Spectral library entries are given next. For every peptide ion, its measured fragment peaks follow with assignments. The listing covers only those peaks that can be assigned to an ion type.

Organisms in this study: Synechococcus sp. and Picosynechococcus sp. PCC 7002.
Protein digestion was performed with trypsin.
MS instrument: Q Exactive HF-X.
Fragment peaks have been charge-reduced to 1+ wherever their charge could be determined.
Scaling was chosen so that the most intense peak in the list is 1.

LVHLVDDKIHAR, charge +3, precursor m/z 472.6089
213.160 1.00 b2
246.157 0.25 y2
328.186 0.54 LVD internal
332.209 0.24 b3-H2O
350.219 0.43 b3
370.212 0.22 y6++
383.214 0.79 y3
427.726 0.20 y7++
465.245 0.14 HLVD internal
477.261 0.11 y8++
496.301 0.60 y4
602.329 0.16 y10++
624.394 0.14 y5
854.446 0.28 y7
953.505 0.41 y8
Certainty: very high

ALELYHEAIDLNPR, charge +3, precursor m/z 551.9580
215.139 0.31 LE-CO internal
243.133 0.27 LE internal
255.145 0.30 y2-NH3
267.109 0.19 HE internal
272.172 0.23 y2
301.129 0.26 YH internal
314.171 0.12 b3
386.215 0.17 y3
499.298 0.74 y4
532.779 0.14 y9++
543.255 0.15 ELYH internal
614.323 0.51 y5
727.403 0.37 y6
798.441 0.87 y7
909.463 0.12 b8-H2O
927.487 1.00 y8
1064.541 0.39 y9
1227.611 0.09 y10
Certainty: very high